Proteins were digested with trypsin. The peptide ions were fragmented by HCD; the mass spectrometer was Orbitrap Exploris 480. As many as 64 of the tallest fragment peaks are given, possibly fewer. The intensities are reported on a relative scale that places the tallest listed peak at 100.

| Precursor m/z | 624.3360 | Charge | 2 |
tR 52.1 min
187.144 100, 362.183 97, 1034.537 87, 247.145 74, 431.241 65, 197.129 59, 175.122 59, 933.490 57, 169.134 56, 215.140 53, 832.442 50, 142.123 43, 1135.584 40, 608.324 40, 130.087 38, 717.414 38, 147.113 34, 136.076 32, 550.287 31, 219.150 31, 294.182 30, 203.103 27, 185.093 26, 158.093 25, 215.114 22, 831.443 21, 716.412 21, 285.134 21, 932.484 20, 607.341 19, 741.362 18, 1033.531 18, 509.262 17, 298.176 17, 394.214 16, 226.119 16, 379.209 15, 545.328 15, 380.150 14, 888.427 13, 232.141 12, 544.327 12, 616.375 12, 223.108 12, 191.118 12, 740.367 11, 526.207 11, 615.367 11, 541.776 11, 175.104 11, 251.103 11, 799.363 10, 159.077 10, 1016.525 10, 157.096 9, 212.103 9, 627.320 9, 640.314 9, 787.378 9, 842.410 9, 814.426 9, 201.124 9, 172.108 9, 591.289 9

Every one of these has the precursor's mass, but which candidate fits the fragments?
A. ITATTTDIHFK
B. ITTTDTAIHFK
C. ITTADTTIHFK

Candidate B. For the b and y ions, the match counts are 6 for A, 10 for B and 7 for C.

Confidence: secure
Fragment ions: {"a2": 187.144, "y3": 431.241, "b2-18": 197.129, "b2": 215.140, "y1-17": 130.087, "y1": 147.113, "y2": 294.182, "y7": 831.443, "y6": 716.412, "y8": 932.484, "y9": 1033.531, "b3-18": 298.176, "y4": 544.327, "y5": 615.367}